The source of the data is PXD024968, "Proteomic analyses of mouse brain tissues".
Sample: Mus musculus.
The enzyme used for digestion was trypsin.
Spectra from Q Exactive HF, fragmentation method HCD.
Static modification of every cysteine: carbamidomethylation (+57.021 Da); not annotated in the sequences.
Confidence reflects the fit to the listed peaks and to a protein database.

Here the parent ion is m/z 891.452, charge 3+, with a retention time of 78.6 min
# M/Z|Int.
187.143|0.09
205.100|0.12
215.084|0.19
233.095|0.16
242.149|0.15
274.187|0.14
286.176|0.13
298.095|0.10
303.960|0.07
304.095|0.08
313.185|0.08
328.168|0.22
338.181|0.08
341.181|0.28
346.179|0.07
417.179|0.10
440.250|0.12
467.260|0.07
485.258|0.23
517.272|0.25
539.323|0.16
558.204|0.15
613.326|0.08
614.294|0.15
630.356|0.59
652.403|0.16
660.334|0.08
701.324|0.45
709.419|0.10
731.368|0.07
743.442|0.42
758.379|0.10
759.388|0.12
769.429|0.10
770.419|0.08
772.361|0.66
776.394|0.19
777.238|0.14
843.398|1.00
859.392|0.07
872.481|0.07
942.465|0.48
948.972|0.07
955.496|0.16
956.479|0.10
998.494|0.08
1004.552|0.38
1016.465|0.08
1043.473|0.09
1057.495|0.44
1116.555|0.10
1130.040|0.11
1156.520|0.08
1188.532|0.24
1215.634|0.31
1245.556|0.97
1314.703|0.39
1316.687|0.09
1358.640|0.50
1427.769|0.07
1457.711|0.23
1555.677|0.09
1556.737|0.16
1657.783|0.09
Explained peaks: 338.181 = y2; 614.294 = y4; 701.324 = y5; 772.361 = y6; 843.398 = y7; 942.465 = y8; 1057.495 = y9; 1188.532 = y10; 1245.556 = y11; 1358.640 = y12; 1457.711 = y13; 948.972 = y17^2+; 286.176 = b3; 613.326 = b7; 776.394 = b8; 1116.555 = b11; 1215.634 = b12; 1314.703 = b13; 1427.769 = b14; 467.260 = b5-18; 758.379 = b8-18; 242.149 = int(IQ); 304.095 = int(GMD); 313.185 = int(AIQ); 341.181 = int(PDK); 417.179 = int(IGMD); 440.250 = int(PDKV); 652.403 = int(PDKVVI)
Best match: TAIQAAGYPDKVVIGMDVAASEFYR
Match probability: 99%
Next best: nothing close
Modifications: none; Elemental formula: C120H186N30O37S; Cleavages seen: 15 of 24; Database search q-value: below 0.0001; Order not shown by the fragments: T1-I3, Q4-G7, P9-K11, E22-F23, Y24-R25